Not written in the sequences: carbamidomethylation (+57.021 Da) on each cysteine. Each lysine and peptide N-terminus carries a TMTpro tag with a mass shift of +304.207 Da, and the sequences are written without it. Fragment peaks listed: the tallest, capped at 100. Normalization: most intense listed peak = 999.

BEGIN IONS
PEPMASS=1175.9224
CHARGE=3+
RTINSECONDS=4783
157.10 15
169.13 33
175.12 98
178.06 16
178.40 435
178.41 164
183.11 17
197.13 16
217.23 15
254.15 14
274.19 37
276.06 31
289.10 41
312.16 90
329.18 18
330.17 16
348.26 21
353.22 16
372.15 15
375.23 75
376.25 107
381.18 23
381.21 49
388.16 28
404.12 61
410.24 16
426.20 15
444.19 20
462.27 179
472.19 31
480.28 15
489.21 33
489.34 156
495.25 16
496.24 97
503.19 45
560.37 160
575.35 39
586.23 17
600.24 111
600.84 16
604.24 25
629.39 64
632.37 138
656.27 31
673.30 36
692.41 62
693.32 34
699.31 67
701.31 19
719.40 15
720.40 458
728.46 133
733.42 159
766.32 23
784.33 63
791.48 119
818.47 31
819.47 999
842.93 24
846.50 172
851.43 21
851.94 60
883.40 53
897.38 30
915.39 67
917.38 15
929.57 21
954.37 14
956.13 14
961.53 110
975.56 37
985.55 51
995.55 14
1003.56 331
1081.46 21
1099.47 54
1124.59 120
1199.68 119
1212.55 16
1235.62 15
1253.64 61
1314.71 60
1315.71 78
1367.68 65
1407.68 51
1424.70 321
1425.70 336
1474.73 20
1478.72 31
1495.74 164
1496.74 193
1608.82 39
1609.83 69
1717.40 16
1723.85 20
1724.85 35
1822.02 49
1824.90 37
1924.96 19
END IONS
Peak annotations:
| m/z | ion |
|---|---|
| 175.12 | y(1) |
| 274.19 | y(2) |
| 375.23 | y(3) |
| 462.27 | y(4) |
| 575.35 | y(5) |
| 632.37 | y(6) |
| 733.42 | y(7) |
| 846.50 | y(8) |
| 961.53 | y(9) |
| 1124.59 | y(10) |
| 1253.64 | y(11) |
| 1367.68 | y(12) |
| 1424.70 | y(13) |
| 1495.74 | y(14) |
| 1608.82 | y(15) |
| 1723.85 | y(16) |
| 1824.90 | y(17) |
| 376.25 | b(1) |
| 489.34 | b(2) |
| 560.37 | b(3) |
| 720.40 | b(4) |
| 819.47 | b(5) |
| 1003.56 | b(7) |
| 1199.68 | b(9) |
| 1314.71 | b(10) |
| 1474.73 | b(11) |
| 1235.62 | y(11)-H2O |
| 1407.68 | y(13)-NH3 |
| 1478.72 | y(14)-NH3 |
| 985.55 | b(7)-H2O |
| 348.26 | a(1) |
| 692.41 | a(4) |
| 791.48 | a(5) |
| 975.56 | a(7) |
| 169.13 | internal VP-CO |
| 197.13 | internal VP |
| 276.06 | internal DC |
| 289.10 | internal CQ |
| 312.16 | internal PVD |
| 329.18 | internal QVT |
| 330.17 | internal TDL |
| 372.15 | internal AGNE |
| 381.21 | internal VPSP |
| 388.16 | internal CQV |
| 404.12 | internal DCQ |
| 444.19 | internal CVPS |
| 472.19 | internal PVDC |
| 489.21 | internal CQVT |
| 496.24 | internal PSPVD |
| 503.19 | internal VDCQ |
| 600.24 | internal PVDCQ |
| 656.27 | internal PSPVDC |
| 699.31 | internal PVDCQV |
| 1315.71 | b(10) M+1 |
| 1425.70 | y(13) M+1 |
| 1496.74 | y(14) M+1 |
| 1609.83 | y(15) M+1 |
| 1724.85 | y(16) M+1 |
Possible identities:
1. ALACVPSPVDCQVTDLAGNEYDLTGLSTVR | 99%
Mass error: +0.1 ppm; Cleavages seen: 26 of 29; From protein: Cation-independent mannose-6-phosphate receptor (IGF2R, P11717); Position in protein: 1074-1103; Species: Homo sapiens; Precursor neutral mass: 3524.745 Da

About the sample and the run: The sample was sourced from Homo sapiens. Enzymatic digestion was performed using trypsin. Measured on Orbitrap Fusion Lumos (HCD).